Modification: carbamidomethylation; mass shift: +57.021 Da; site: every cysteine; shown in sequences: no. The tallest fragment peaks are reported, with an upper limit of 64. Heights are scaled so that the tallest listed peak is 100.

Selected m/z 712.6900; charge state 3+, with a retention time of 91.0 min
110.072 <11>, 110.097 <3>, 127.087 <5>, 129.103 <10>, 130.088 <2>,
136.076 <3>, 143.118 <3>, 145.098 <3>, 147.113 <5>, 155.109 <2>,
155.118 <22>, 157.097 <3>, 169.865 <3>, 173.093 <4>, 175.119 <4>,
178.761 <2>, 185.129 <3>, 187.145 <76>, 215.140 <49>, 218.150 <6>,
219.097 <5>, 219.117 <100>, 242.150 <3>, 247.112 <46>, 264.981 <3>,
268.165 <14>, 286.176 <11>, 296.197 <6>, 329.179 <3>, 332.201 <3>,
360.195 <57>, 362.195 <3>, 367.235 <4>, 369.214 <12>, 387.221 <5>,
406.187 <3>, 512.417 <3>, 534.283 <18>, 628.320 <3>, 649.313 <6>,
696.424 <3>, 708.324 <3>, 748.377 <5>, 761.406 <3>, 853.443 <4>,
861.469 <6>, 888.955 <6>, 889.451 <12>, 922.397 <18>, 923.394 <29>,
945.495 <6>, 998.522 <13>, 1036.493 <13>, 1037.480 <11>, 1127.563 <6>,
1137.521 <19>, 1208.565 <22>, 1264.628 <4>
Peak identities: 219.117: a2 | 360.195: b3 | 247.112: b2 | 534.283: y4 | 998.522: y8 | 889.451: y16^2 M+1 | 110.072: imm H | 129.103: y1-H2O | 861.469: y7 | 296.197: b3-CH4SO | 888.955: y16^2 | 649.313: y5 | 1127.563: y9 | 945.495: y17^2 | 147.113: y1 | 748.377: y6 | 1264.628: y10 | 367.235: b4-CH4SO | 185.129: int(LA) | 332.201: a3 | 157.097: int(GV) | 242.150: int(LAG) | 130.088: y1-NH3
Best match: M[+15.9949]VLAGVGVEHEHLVDCARK
Estimated probability: 0.90
Other contenders: nothing close
PTMs: oxidation on M1
Monoisotopic mass: 2135.0616 Da
Intensity explained: 48%
Organism: Homo sapiens
Neutral mass: 2135.048 Da
Order not shown by the fragments: M1-V2, A4-E9, C16-R18

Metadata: Species: Homo sapiens. The protease used was trypsin. Note that fragmentation was by HCD.